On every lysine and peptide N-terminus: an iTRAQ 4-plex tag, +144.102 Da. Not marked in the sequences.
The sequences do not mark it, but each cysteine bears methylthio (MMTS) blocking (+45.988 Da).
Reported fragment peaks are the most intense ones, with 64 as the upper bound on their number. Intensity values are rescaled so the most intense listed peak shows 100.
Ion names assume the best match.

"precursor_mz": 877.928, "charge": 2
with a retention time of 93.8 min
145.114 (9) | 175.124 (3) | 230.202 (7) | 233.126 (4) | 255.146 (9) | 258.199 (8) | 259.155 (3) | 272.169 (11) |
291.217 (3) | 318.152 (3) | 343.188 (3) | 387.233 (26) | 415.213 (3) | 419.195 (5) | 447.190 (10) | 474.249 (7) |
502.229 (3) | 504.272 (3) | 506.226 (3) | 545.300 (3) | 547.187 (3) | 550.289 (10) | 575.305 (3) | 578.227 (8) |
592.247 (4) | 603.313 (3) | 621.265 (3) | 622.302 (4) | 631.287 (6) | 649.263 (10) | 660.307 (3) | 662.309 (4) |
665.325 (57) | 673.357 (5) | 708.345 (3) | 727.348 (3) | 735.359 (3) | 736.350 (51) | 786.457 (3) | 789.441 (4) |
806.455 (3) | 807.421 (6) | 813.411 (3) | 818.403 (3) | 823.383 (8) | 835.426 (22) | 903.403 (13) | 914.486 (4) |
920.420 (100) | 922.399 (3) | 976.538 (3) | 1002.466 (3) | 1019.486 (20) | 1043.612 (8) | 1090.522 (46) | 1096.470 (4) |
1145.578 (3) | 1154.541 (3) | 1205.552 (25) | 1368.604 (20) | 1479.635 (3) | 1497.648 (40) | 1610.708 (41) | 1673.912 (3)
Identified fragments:
  920.42 y8
  665.33 b4
  736.35 b5
  1090.52 y10
  1497.65 y13
  387.23 b2
  1205.55 y11
  835.43 b6
  1019.49 y9
  1368.60 y12
  903.40 y8-NH3
  272.17 y2
  550.29 b3
  649.26 PYGEMA internal
  255.15 y2-NH3
  823.38 y7
  578.23 PYGEM internal
  474.25 y4
  1002.47 y9-NH3
  660.31 y6
  1479.64 y13-H2O
Ranked matches:
1. LEYDAVPYGEMAPR (99%)
PTMs: only the fixed ones
Elemental formula: C76[13C]3H119N18[15N]O24S
Theoretical neutral mass: 1753.8467 Da
Matched intensity: 70%
Cleavages seen: 10 of 13
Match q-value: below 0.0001
From protein: Transcription termination factor Rho (rho, A0A2W1K5R8)
Precursor neutral mass: 1753.841 Da

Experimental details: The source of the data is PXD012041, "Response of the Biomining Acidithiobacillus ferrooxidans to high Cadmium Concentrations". The analysed material came from Acidithiobacillus ferrooxidans ATCC 53993. Cells washed, sonicated; proteins precipitated, reduced (TCEP), alkylated (MMTS), trypsin-digested, iTRAQ 4-plex labelled (114 control, 115 adapted 100 mM CdSO4, 116 75 mM CdSO4 shock), pooled; nanoLC C18 250 min gradient, TripleTOF 5600 IDA. The sample: strain: ATCC 53993; material: cells; itraq mix: control (114), adapted to 100 mM CdSO4 (115), 60 min shock in 75 mM CdSO4 (116). Cleavage enzyme: trypsin. Mass spectrometer: TripleTOF 5600.